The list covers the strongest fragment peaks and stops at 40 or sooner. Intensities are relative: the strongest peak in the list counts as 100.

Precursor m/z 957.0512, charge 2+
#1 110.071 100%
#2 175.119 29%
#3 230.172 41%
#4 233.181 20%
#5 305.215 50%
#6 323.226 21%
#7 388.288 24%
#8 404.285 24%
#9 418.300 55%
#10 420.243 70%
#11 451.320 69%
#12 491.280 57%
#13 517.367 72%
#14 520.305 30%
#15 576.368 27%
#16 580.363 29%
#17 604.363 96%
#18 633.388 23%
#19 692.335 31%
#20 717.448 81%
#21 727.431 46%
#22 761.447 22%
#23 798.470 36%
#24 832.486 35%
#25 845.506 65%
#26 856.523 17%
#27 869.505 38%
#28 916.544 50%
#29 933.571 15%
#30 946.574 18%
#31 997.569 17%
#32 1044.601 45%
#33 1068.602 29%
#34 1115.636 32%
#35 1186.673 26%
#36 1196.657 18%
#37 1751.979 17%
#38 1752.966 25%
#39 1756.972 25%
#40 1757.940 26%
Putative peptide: [TMTpro]-DALLQAQAAFEK[TMTpro]
Match probability: 99%
Mods: a TMTpro tag on the N-terminus and a TMTpro tag on K12
Elemental formula: C74[13C]14H143N17[15N]4O25
Theoretical neutral mass: 1912.0915 Da
Bonds covered: 11 of 11
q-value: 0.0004
Measured neutral mass: 1912.088 Da
Order not shown by the fragments: none
Matched peaks: 305.215 whole tag, 420.243 b1, 451.320 y1, 491.280 b2, 576.368 a3, 580.363 y2, 604.363 b3, 717.448 b4, 727.431 y3, 798.470 y4, 845.506 b5, 869.505 y5, 916.544 b6, 997.569 y6, 1044.601 b7, 1068.602 y7, 1115.636 b8, 1186.673 b9, 1196.657 y8

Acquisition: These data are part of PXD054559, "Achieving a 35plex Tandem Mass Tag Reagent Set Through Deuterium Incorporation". This sample is of Homo sapiens origin. Conditions of this sample: material: cells. Cleaved with trypsin. These are HCD spectra.